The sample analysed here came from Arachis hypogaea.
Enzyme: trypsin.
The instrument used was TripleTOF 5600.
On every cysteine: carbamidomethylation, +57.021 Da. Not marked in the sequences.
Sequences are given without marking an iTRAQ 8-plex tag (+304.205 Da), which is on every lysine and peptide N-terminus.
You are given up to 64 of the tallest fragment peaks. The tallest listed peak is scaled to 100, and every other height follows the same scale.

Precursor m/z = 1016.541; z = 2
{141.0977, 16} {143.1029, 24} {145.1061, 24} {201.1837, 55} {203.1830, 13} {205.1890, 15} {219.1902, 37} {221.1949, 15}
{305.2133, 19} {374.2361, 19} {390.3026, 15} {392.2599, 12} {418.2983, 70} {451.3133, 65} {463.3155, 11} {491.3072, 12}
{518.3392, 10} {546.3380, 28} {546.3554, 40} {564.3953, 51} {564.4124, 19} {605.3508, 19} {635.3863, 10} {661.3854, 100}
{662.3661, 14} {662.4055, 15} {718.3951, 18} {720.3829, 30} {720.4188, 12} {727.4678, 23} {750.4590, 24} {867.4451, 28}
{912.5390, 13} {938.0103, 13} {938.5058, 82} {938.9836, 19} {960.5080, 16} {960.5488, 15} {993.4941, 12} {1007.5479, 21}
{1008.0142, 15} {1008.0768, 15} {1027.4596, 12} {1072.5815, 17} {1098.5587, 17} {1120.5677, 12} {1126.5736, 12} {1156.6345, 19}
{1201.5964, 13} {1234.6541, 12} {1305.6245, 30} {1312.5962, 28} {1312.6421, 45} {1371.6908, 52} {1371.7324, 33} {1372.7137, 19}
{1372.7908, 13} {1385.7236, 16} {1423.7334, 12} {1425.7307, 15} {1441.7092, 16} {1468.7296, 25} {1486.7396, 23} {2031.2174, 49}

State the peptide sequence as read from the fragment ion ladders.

The precursor ion (m/z 1016.541, charge 2+) has a neutral mass of 2031.067 Da.

The y ions, taken from the C-terminus, build up from water plus a proton (19.018):
y1 451.3133: +432.2955 = K(+304.21)
y2 564.3953: +113.0820 = L/I
y3 727.4678: +163.0725 = Y
y(n) 912.5390: +185.0712 = possibly A + N, or G + Q (order not shown)
y(n) 1072.5815: +160.0425 = C(+57.02)
y(n) 1371.7324: +299.1509 = possibly L/I + W (order not shown)
y(n) 1486.7396: +115.0072 = possibly D
From the last y ion to the whole peptide (MH+): 545.34 = possibly L/I + Q, after taking off the terminal +304.21 (order not shown)

In the b series, reading runs from the N-terminus and begins at a proton (1.007):
b1 418.2983: +417.2910 = L/I with the terminal +304.21
b2 546.3554: +128.0571 = Q
b3 661.3854: +115.0300 = possibly D
b4 718.3951: +57.0097 = G
b(n) 1120.5677: +402.1726 = an unassigned stretch
b(n) 1468.7296: +348.1619 = an unassigned stretch
From the last b ion up to MH+ less water: 545.33 = an unassigned stretch

Across the two ladders, b 718.3951 to the complement of y 1072.5815: 242.11 = possibly N + Q (order not shown)

These steps get as far as LQ[gap 115.0300]G[gap 242.11]C[gap 185.0712]YLK, leaving the gaps open. I and L are not distinguished.

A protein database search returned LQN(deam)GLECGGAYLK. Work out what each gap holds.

The gap of 115.0300 is N(deam), calculated 115.027.
The gap of 242.11 is LE, calculated 242.127.
The gap of 185.0712 is GGA, calculated 185.080.
Peptide mass: 2031.092 Da (calculated).

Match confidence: very strong, 99%
Peak assignments: 305.2133 is whole tag, 390.3026 is a1, 418.2983 is b1, 451.3133 is y1, 546.3554 is b2, 564.3953 is y2, 661.3854 is b3, 718.3951 is b4, 727.4678 is y3, 912.5390 is y6, 960.5488 is b6, 1007.5479 is p-H2O++, 1008.0142 is p-NH3++, 1072.5815 is y7, 1120.5677 is b7, 1201.5964 is y8, 1305.6245 is b10, 1371.7324 is y10, 1372.7137 is y10 isotope, 1468.7296 is b11, 1486.7396 is y11